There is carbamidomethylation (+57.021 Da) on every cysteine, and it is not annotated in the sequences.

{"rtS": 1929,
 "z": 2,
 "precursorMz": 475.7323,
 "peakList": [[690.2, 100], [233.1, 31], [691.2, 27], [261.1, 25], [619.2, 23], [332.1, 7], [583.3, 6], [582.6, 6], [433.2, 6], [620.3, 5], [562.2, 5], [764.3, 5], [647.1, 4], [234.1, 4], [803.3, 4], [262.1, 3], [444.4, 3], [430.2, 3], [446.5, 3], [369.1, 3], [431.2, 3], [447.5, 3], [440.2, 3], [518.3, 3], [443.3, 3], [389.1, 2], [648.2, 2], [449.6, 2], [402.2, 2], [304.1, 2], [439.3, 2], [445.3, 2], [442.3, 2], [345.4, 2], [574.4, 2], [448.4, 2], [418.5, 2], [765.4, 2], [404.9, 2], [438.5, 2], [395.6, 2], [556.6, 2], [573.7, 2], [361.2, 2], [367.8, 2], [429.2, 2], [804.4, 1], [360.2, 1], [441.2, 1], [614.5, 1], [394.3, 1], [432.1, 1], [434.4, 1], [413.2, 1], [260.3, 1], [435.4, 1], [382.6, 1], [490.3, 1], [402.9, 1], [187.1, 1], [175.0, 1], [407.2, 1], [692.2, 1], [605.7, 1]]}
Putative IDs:
#1 FLAGEEER | 0.99
Mods: none | Calculated mass: 949.4505 Da | Mass error: -0.5 ppm | Explained intensity: 71% | Cleavages seen: 6 of 7 | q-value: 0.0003 | From protein: Glycerate kinase (TCDM_06036, V5AXK4) | Location: 499-506 | Organism: Trypanosoma cruzi | Order not fixed by the main ion series: E7-R8
Annotation:
y6	690.2
a2	233.1
y6 isotope	691.2
b2	261.1
y5	619.2
b3	332.1
y3	433.2
y5 isotope	620.3
y4	562.2
b6	647.1
y7	803.3
b5	518.3
b4	389.1
b6 isotope	648.2
y7^2	402.2
y7 isotope	804.4

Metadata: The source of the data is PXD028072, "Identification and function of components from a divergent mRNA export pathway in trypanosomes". In terms of species, the sample is from Trypanosoma cruzi Dm28c. Conditions of this sample: strain: Dm28c; genotype: wild type. Digestion enzyme: trypsin. Run on LTQ Orbitrap XL ETD. Fragment tolerance: 0.5 m/z.